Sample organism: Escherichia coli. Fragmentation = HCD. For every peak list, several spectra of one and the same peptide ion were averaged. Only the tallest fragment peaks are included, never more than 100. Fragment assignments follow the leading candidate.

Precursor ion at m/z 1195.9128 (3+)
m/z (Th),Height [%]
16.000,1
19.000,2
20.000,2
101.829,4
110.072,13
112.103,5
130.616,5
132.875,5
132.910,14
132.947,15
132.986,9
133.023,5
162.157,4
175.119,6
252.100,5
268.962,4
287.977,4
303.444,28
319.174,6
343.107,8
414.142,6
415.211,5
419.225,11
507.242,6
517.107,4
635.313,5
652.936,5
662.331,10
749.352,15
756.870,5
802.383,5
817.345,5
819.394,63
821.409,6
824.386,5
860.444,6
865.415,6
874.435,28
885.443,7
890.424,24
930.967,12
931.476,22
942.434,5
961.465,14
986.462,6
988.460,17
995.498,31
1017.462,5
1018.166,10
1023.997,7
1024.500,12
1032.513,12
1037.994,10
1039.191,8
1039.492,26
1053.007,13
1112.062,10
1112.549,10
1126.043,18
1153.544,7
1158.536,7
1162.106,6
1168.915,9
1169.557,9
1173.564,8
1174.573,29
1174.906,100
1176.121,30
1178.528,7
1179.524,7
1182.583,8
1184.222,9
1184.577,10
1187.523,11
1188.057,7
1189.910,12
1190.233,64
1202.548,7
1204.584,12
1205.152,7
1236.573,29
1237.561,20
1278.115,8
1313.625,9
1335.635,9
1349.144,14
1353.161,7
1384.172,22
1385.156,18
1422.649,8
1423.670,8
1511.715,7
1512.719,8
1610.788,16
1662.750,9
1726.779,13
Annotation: 175.119 y1 | 319.174 y3 | 507.242 y5 | 635.313 y7 | 819.394 y9 | 890.424 y10 | 961.465 y11 | 1032.513 y12 | 1179.524 y13 | 1236.573 y14 | 1335.635 y15 | 988.460 y21^2 | 1037.994 y22^2 | 1202.548 y25^2 | 885.443 b8 | 1182.583 b11 | 1511.715 b14 | 1610.788 b15 | 874.435 b16^2 | 930.967 b17^2 | 995.498 b18^2 | 1023.997 b19^2 | 1126.043 b21^2 | 1384.172 b27^2 | 1662.750 b34^2 | 802.383 y9-NH3 | 865.415 b16-H2O^2 | 986.462 b18-H2O^2 | 1423.670 b28-H2O^2 | 1174.573 parent-CH4SO^3 | 1189.910 parent-H2O^3 | 1190.233 parent-NH3^3 | 110.072 imm H | 931.476 b17^2 iso1 | 1024.500 b19^2 iso1 | 1174.906 parent-CH4SO^3 iso1 | 1237.561 y14 iso1 | 1512.719 b14 iso1
Possible sequences:
#1 EIIDSRGNPTVEAEVHLEGGFVGM[Oxidation]AAAPSGASTGSR [almost certain, 99%]
Modifications: oxidation on M24
Molecular formula: C150H241N45O55S
Intensity explained: 57%
Bonds covered: 20 of 35
Protein's organism: Escherichia coli
Stretches of unproven order: E1-N8, P9-V11, E12-E14, G20-F21, P28-S29, G30-A31, S32-T33